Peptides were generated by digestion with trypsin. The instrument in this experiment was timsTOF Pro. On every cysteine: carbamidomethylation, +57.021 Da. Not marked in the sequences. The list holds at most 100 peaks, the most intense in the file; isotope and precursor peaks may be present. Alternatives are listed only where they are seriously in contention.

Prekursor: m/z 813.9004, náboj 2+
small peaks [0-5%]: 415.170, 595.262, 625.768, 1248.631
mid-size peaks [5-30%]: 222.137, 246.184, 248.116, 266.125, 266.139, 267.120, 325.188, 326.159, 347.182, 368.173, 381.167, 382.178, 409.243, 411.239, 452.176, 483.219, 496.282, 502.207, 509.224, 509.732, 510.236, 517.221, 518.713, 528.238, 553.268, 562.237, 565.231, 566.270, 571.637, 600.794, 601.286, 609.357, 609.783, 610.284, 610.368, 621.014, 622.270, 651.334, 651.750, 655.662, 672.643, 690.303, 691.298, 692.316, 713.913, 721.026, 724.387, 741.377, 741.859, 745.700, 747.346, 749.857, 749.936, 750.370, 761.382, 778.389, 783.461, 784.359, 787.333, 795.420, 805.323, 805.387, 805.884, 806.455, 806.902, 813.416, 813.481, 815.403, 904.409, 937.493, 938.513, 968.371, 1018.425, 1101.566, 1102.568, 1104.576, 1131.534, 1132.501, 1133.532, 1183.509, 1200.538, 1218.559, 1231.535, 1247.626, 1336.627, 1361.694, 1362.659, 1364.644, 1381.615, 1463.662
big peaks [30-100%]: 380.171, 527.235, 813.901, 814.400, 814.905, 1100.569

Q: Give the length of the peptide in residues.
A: 14 residues in total.

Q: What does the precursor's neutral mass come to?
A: That works out to 1625.786 Da: (m/z − 1.00728) × 2.

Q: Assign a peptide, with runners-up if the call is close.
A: AGHNFYNVDLSYVK, high

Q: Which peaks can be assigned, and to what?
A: 814.400: precursor^2+i; 813.901: precursor^2; 527.235: b5; 814.905: precursor^2+2i; 380.171: b4; 1100.569: y9; 609.357: y5; 496.282: y4; 1101.566: y9+i; 749.857: y12^2; 937.493: y8; 609.783: b11^2; 528.238: b5+i; 409.243: y3; 1131.534: b10; 1200.538: b11-H2O; 266.125: b3; 509.224: b5-H2O; 1018.425: b9; 805.387: precursor-NH3^2; 610.284: b11^2+i; 690.303: b6; 1218.559: b11; 246.184: y2; 815.403: precursor^2+3i; 724.387: y6; 1102.568: y9+2i; 248.116: b3-H2O; 778.389: y13^2; 1381.615: b12; 1463.662: b13-NH3; 1247.626: y10; 566.270: b10^2; 787.333: b7-NH3; 1361.694: y11; 1248.631: y10+i

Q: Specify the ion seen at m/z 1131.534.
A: The identity of the m/z 1131.534 peak is b10: the first 10 residues (AGHNFYNVDL), charge 1+.

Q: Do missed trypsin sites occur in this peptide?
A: No, none.

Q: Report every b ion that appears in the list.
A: b3, b4, b5, b6, b9, b10, b11 and b12.